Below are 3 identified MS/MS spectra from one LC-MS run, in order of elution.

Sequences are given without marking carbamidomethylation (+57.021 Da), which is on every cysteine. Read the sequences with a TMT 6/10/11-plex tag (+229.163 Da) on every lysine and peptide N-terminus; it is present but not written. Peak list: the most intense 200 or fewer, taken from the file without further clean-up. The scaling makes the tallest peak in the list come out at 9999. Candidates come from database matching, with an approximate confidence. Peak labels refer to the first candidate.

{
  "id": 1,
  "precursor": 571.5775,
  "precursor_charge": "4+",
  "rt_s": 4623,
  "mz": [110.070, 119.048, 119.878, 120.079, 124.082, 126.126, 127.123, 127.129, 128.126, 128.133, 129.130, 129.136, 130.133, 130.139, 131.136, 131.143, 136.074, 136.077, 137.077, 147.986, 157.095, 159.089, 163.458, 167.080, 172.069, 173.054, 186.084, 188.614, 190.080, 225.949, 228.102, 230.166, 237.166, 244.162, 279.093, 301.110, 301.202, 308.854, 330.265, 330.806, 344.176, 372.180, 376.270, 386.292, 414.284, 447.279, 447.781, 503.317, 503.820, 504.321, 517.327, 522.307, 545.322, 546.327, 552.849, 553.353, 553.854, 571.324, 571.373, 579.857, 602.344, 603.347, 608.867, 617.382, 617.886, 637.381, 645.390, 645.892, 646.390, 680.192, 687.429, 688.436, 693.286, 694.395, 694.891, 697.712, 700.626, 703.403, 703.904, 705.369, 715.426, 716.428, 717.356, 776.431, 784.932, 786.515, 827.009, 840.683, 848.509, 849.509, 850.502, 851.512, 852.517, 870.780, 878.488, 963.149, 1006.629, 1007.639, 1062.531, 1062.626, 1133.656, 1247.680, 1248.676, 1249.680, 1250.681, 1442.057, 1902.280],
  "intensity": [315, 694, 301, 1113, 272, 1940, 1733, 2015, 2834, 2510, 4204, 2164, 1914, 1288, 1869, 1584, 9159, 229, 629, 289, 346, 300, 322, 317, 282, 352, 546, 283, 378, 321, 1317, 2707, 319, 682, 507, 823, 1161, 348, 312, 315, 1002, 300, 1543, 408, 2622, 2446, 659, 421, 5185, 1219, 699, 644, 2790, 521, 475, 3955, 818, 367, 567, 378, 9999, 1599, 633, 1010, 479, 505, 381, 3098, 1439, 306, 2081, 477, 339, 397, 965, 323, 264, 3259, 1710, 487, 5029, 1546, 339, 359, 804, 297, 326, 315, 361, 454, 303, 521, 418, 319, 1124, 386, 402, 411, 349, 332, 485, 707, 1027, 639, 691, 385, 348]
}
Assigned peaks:
376.270  y_1+
447.279  y_3++
1006.629  y_4+
503.820  y_4++
553.353  y_5++
617.382  y_6++
645.892  y_7++
703.403  y_8++
784.932  y_9++
301.202  b_1+
414.284  b_2+
545.322  b_3+
602.344  b_4+
715.426  b_5+
878.488  b_6+
608.867  y_6-NH3++
637.381  y_7-NH3++
694.891  y_8-NH3++
386.292  a_2+
517.327  a_3+
687.429  a_5+
173.054  int N[Deamidated]G
186.084  int GQ
279.093  int YN[Deamidated]
301.110  int N[Deamidated]GQ
136.074  imm. Y
230.166  tag ion
126.126  reporter
127.123  reporter
127.129  reporter
128.126  reporter
128.133  reporter
129.130  reporter
129.136  reporter
130.133  reporter
130.139  reporter
131.136  reporter
131.143  reporter
137.077  imm. Y isotope
447.781  y_3++ isotope
504.321  y_4++ isotope
546.327  b_3+ isotope
553.854  y_5++ isotope
603.347  b_4+ isotope
617.886  y_6++ isotope
646.390  y_7++ isotope
688.436  a_5+ isotope
703.904  y_8++ isotope
716.428  b_5+ isotope
1007.639  y_4+ isotope
Candidate peptides:
#1 ALMGLYN[Deamidated]GQVLCKK (prob. 90%)
Matched intensity: 80%
Bond coverage: 12 of 13
Neutral mass: 2282.281 Da

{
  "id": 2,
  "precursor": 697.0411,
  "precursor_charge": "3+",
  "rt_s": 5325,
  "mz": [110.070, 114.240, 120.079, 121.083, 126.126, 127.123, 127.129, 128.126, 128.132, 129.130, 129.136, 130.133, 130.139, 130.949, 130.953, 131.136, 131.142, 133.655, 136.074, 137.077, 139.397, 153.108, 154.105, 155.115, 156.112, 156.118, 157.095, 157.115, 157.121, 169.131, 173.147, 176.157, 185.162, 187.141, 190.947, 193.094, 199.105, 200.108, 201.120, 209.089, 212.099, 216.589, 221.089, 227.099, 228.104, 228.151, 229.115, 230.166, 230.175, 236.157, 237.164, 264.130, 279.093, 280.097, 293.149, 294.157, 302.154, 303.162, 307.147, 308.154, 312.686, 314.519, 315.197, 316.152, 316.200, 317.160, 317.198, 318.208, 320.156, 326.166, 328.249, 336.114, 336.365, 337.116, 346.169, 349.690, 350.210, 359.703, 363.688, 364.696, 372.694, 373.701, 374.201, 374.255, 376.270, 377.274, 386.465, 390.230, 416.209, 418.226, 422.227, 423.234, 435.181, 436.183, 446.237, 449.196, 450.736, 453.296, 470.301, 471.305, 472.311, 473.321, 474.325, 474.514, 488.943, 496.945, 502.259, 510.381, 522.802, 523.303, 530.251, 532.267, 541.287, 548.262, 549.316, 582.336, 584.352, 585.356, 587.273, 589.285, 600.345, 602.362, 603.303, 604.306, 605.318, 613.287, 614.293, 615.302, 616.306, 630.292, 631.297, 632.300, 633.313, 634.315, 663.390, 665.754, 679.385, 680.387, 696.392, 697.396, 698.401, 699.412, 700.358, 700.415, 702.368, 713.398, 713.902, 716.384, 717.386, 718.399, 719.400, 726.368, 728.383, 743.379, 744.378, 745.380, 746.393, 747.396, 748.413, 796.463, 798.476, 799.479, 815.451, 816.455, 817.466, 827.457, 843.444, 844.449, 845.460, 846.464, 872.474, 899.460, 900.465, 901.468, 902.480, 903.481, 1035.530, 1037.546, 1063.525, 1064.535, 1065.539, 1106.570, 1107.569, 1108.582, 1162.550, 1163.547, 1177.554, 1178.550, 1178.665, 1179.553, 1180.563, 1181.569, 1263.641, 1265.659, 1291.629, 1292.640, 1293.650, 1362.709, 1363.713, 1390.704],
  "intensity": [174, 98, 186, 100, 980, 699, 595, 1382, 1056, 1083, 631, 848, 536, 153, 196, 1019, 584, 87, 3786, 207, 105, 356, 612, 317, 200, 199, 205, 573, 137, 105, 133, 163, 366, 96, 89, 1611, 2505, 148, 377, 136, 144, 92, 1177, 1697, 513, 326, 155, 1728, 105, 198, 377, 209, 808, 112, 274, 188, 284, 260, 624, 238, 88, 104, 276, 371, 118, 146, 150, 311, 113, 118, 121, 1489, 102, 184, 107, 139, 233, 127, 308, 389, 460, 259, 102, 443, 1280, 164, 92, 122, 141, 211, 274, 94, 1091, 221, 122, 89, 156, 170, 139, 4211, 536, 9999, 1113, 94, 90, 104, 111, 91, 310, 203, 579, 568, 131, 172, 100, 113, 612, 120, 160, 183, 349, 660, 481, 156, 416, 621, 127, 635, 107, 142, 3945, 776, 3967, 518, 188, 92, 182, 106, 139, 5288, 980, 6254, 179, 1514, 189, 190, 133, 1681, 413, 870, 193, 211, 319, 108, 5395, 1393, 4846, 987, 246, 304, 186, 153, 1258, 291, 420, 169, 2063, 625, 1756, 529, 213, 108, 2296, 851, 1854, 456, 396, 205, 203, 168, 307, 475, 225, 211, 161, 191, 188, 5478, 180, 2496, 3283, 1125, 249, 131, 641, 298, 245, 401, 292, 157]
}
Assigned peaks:
376.270  y_1+
473.321  y_2+
237.164  y_2++
602.362  y_3+
699.412  y_4+
350.210  y_4++
798.476  y_5+
548.262  b_3+
631.297  b_4+
744.378  b_5+
843.444  b_6+
900.465  b_7+
1063.525  b_8+
1178.550  b_9+
1291.629  b_10+
1390.704  b_11+
584.352  y_3-H2O+
416.209  b_2-H2O+
530.251  b_3-H2O+
613.287  b_4-H2O+
726.368  b_5-H2O+
603.303  a_4+
716.384  a_5+
815.451  a_6+
872.474  a_7+
1035.530  a_8+
1263.641  a_10+
1362.709  a_11+
157.095  int VG
193.094  int GY-CO
199.105  int PE-CO
201.120  int DL-CO
209.089  int PE-H2O
221.089  int GY
227.099  int PE
229.115  int DL
279.093  int YD
308.154  int VPE-H2O
320.156  int VGY
326.166  int VPE
336.114  int GYD
435.181  int VGYD
449.196  int GYDL
136.074  imm. Y
230.166  tag ion
126.126  reporter
127.123  reporter
127.129  reporter
128.126  reporter
128.132  reporter
129.130  reporter
129.136  reporter
130.133  reporter
130.139  reporter
131.136  reporter
131.142  reporter
137.077  imm. Y isotope
200.108  int PE-CO isotope
228.104  int PE isotope
280.097  int YD isotope
337.116  int GYD isotope
377.274  y_1+ isotope
436.183  int VGYD isotope
474.325  y_2+ isotope
585.356  y_3-H2O+ isotope
604.306  a_4+ isotope
614.293  b_4-H2O+ isotope
632.300  b_4+ isotope
700.415  y_4+ isotope
717.386  a_5+ isotope
745.380  b_5+ isotope
799.479  y_5+ isotope
816.455  a_6+ isotope
844.449  b_6+ isotope
901.468  b_7+ isotope
1064.535  b_8+ isotope
1179.553  b_9+ isotope
1180.563  b_9+ 2nd isotope
1181.569  b_9+ 3rd isotope
1292.640  b_10+ isotope
1293.650  b_10+ 2nd isotope
1363.713  a_11+ isotope
Candidate peptides:
#1 GM[Oxidation]NT[Dehydrated]LVGYDLVPEPK (prob. 85%)
Matched intensity: 65%
Bond coverage: 12 of 14
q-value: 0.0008
Neutral mass: 2088.101 Da

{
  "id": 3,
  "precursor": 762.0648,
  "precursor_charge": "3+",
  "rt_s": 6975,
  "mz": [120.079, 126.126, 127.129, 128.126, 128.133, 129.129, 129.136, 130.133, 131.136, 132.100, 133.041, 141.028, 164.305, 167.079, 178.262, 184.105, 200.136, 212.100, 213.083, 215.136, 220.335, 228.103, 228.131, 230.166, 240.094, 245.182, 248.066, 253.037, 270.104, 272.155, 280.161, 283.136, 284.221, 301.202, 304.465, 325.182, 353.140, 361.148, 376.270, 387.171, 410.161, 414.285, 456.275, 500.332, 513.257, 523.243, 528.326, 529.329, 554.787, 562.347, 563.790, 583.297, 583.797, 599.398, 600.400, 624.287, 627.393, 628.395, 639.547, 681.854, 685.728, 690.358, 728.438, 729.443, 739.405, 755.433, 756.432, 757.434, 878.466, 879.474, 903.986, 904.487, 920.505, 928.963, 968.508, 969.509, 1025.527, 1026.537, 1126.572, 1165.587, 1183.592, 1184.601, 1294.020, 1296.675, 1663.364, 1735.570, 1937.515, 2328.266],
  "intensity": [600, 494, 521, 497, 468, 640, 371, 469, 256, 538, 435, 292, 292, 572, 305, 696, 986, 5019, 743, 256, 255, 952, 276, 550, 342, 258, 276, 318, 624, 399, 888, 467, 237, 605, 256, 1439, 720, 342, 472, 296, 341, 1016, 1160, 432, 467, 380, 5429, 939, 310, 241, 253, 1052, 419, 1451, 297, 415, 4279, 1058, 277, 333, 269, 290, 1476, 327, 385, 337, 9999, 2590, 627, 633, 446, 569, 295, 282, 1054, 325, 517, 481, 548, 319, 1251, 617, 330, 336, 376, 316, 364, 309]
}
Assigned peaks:
132.100  y_1+
245.182  y_2+
456.275  y_4+
301.202  b_1+
414.285  b_2+
528.326  b_3+
627.393  b_4+
756.432  b_5+
968.508  b_7+
1025.527  b_8+
1126.572  b_9+
1183.592  b_10+
1296.675  b_11+
739.405  b_5-NH3+
1165.587  b_10-H2O+
500.332  a_3+
599.398  a_4+
728.438  a_5+
184.105  int PN-CO
200.136  int LN-CO
212.100  int PN
213.083  int PD
215.136  int LT
228.131  int LN
248.066  int CS
270.104  int PDG
272.155  int TGL
283.136  int APN
325.182  int PNI
361.148  int CSL
133.041  imm. C(cam)
230.166  tag ion
126.126  reporter
127.129  reporter
128.126  reporter
128.133  reporter
129.129  reporter
129.136  reporter
130.133  reporter
131.136  reporter
529.329  b_3+ isotope
600.400  a_4+ isotope
628.395  b_4+ isotope
729.443  a_5+ isotope
757.434  b_5+ isotope
969.509  b_7+ isotope
1026.537  b_8+ isotope
1184.601  b_10+ isotope
Candidate peptides:
#1 ALNVEPDGTGLTCSLAPNIL (prob. 99%)
Matched intensity: 76%
Bond coverage: 13 of 19
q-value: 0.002
Neutral mass: 2283.173 Da

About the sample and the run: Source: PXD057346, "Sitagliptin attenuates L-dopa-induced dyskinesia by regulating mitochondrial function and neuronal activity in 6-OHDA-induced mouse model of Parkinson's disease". Organism of origin: Mus musculus. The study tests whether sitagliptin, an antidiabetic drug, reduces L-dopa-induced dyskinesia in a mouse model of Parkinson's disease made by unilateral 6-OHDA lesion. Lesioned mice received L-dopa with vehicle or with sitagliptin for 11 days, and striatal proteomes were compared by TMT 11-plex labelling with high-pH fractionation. Sample details: run type: fraction series; material: striatum; mixed conditions: vehicle + L-dopa and sitagliptin + L-dopa; fraction: fraction 05. Proteins were subjected to digestion with trypsin. Instrument = Orbitrap Exploris 240; fragmentation = HCD.